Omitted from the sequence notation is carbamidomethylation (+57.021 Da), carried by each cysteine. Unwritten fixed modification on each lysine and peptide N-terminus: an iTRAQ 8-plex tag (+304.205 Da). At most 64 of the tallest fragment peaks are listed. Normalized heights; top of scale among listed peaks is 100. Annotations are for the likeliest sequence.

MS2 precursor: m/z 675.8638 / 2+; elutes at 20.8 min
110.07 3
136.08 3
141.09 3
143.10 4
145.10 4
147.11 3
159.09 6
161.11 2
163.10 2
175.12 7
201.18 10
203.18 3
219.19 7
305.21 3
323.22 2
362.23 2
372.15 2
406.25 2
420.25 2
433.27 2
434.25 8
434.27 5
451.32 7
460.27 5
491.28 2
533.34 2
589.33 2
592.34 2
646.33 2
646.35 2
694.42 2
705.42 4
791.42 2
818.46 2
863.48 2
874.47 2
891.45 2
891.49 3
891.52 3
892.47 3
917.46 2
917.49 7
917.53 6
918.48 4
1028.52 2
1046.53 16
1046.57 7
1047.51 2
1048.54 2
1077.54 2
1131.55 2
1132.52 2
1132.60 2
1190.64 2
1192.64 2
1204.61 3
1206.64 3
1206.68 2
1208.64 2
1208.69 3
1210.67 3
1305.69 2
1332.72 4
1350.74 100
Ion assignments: 175.12 -> y1 +R; 460.27 -> y3 +WV; 646.33 -> y5 +GE; 917.49 -> y8 +GTI; 434.25 -> b1 +E; 491.28 -> b2 +G; 592.34 -> b3 +T; 705.42 -> b4 +I; 891.49 -> b6 +GE; 1077.54 -> b7 +W; 406.25 -> a1; 863.48 -> a6; 1350.74 -> parent; 159.09 -> immonium W
Candidate peptides:
1) EGTIGEWVR [0.99]
Chemical formula: C53[13C]7H95N16[15N]O18 | Calculated monoisotopic mass: 1349.7246 Da | Matched intensity: 48% | Bonds covered: 7 of 8 | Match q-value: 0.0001 | Residues the ladder does not order: G5-E6

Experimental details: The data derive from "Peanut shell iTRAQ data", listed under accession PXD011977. The sample was sourced from Arachis hypogaea. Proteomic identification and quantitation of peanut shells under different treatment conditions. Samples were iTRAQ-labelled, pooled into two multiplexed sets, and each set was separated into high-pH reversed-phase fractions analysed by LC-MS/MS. Sample details: run type: fraction series; material: shell; extract: high-pH reversed-phase peptide fraction; itraq channels: mixed treatment conditions. The protein sample was treated with trypsin for digestion. The instrument was TripleTOF 5600.